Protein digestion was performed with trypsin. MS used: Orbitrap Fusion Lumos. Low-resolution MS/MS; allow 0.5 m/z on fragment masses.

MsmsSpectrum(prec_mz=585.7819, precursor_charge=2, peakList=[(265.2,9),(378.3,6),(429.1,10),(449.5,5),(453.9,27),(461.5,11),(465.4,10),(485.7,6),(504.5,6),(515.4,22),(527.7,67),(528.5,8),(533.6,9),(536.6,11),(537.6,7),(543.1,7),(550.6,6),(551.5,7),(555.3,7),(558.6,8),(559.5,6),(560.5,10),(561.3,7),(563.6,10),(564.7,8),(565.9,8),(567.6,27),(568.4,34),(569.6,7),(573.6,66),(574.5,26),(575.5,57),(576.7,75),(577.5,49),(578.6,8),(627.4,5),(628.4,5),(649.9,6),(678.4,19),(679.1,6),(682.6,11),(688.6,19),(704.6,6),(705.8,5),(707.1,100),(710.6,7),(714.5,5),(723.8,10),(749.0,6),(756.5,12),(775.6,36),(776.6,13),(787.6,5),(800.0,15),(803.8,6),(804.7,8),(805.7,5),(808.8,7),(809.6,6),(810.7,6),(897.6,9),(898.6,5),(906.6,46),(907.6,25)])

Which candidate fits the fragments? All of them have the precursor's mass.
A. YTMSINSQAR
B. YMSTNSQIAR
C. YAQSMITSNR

Selected: A, YTMSINSQAR. Matched b and y ions: 9 for A, 3 for B and 2 for C.

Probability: 0.99
Fragment matches:
* 576.7 = parent-H2O++
* 575.5 = y5
* 906.6 = y8
* 775.6 = y7
* 453.9 = y8++
* 907.6 = y8 13C
* 688.6 = y6
* 776.6 = y7 13C
* 461.5 = y4
* 465.4 = b4-H2O
* 897.6 = a8
* 265.2 = b2
* 710.6 = b6
* 504.5 = y9++
* 378.3 = b3-H2O